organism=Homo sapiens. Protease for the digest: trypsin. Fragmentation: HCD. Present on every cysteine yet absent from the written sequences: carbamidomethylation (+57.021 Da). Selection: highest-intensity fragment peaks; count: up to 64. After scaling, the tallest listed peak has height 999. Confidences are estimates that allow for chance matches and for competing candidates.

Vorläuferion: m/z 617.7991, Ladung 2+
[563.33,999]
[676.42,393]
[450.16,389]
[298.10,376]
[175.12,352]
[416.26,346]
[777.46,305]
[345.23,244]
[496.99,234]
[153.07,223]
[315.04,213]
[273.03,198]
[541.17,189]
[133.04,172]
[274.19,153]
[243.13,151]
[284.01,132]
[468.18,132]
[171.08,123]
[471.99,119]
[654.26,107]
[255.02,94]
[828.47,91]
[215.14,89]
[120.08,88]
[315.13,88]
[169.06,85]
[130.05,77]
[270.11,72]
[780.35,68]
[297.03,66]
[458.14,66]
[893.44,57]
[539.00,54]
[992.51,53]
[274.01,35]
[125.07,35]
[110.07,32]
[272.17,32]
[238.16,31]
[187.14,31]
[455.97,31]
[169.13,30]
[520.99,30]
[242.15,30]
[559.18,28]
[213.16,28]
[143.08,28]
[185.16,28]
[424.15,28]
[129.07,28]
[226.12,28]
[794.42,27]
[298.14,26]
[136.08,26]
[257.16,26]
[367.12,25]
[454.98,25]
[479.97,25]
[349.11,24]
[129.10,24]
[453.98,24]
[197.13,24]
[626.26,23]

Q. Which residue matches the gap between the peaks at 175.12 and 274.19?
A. The peaks are 99.07 apart, matching valine (V) with residue mass 99.07.

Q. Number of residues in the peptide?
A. It has 11 residues.

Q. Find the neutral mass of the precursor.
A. The calculation (m/z − 1.00728) × 2 returns 1233.584 Da.

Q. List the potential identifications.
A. (pyro)-QGECTIFAAVR
Posterior probability: 0.99

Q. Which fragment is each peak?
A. {"120.08": "F immonium", "133.04": "C(cam) immonium", "143.08": "internal AA", "169.06": "b2", "175.12": "y1", "187.14": "internal TI-CO", "197.13": "internal TI-H2O", "215.14": "internal TI", "242.15": "internal AAV", "257.16": "y2-NH3", "270.11": "a3", "274.19": "y2", "298.10": "b3", "345.23": "y3", "416.26": "y4", "458.14": "b4", "541.17": "b5-H2O", "559.18": "b5", "563.33": "y5", "654.26": "b6-H2O", "676.42": "y6", "777.46": "y7"}

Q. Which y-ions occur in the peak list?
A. y1, y2, y3, y4, y5, y6 and y7.

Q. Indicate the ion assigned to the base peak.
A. The signal at m/z 563.33 corresponds to y5, namely the last 5 residues (FAAVR), charge 1+.

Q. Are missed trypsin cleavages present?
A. Missed sites: 0.

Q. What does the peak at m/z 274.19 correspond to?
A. mz=274.19; ion=y2; description=the last 2 residues (VR), charge 1+